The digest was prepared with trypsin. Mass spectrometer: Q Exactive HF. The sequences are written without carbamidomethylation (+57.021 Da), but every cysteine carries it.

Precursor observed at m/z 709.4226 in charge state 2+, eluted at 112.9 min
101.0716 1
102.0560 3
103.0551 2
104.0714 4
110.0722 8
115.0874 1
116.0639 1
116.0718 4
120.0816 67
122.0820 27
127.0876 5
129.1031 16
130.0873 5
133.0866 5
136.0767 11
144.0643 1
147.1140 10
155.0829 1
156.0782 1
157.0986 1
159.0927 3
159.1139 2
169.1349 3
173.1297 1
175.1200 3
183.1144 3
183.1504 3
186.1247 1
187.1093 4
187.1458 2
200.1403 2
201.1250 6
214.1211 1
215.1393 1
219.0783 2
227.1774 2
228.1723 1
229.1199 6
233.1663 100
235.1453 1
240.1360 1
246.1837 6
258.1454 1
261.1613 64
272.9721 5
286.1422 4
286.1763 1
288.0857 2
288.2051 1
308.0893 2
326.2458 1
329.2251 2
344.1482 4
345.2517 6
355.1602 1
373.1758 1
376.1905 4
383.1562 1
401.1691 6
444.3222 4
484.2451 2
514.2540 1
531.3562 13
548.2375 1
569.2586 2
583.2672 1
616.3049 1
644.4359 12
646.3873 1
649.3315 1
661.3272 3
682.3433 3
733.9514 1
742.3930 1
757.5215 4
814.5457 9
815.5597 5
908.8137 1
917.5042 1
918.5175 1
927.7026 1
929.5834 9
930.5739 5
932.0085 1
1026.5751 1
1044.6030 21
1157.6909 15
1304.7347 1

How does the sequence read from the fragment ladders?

The neutral mass of the precursor (m/z 709.4226, 2+) is 1416.831 Da.

In the y series, reading runs from the C-terminus and begins at water plus a proton (19.018):
y1 147.1140: +128.0962 = K
y2 246.1837: +99.0697 = V
y3 345.2517: +99.0680 = V
y4 444.3222: +99.0705 = V
y5 531.3562: +87.0340 = S
y6 644.4359: +113.0797 = L/I
y7 757.5215: +113.0856 = L/I
y8 814.5457: +57.0242 = G
y9 929.5834: +115.0377 = D
y10 1044.6030: +115.0196 = D
y11 1157.6909: +113.0879 = L/I
Remaining mass between the last y ion and MH+: 260.15 = a gap consistent with F + L/I

b ladder, starting at 1.007 for a proton, read from the N-terminus:
b2 261.1613: +260.1540 = a gap consistent with F + L/I
b ion 661.3272: +400.1659 = residues not identified by this step

Putting the steps together: [260.1540]LDDGLLSVVVK. This is not a full sequence. L stands for leucine or isoleucine, which have the same mass.

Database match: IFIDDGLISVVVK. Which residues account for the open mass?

IF weighs 260.152, for the gap of 260.1540.
The peptide's calculated mass is 1416.823 Da.

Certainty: 99%
Fragment matches:
| m/z | ion |
|---|---|
| 147.1140 | y1 |
| 246.1837 | y2 |
| 345.2517 | y3 |
| 444.3222 | y4 |
| 531.3562 | y5 |
| 644.4359 | y6 |
| 757.5215 | y7 |
| 814.5457 | y8 |
| 929.5834 | y9 |
| 1044.6030 | y10 |
| 1157.6909 | y11 |
| 1304.7347 | y12 |
| 261.1613 | b2 |
| 661.3272 | b6 |
| 129.1031 | y1-H2O |
| 130.0873 | y1-NH3 |
| 228.1723 | y2-H2O |
| 1026.5751 | y10-H2O |
| 233.1663 | a2 |
| 159.1139 | internal SV-CO |
| 173.1297 | internal IS-CO |
| 183.1144 | internal IS-H2O |
| 187.1093 | internal SV |
| 201.1250 | internal IS |
| 227.1774 | internal LI |
| 229.1199 | internal ID |
| 286.1422 | internal DGL |
| 286.1763 | internal SVV |
| 288.0857 | internal DDG |
| 344.1482 | internal IDD |
| 376.1905 | internal FID |
| 401.1691 | internal IDDG |
| 120.0816 | immonium F |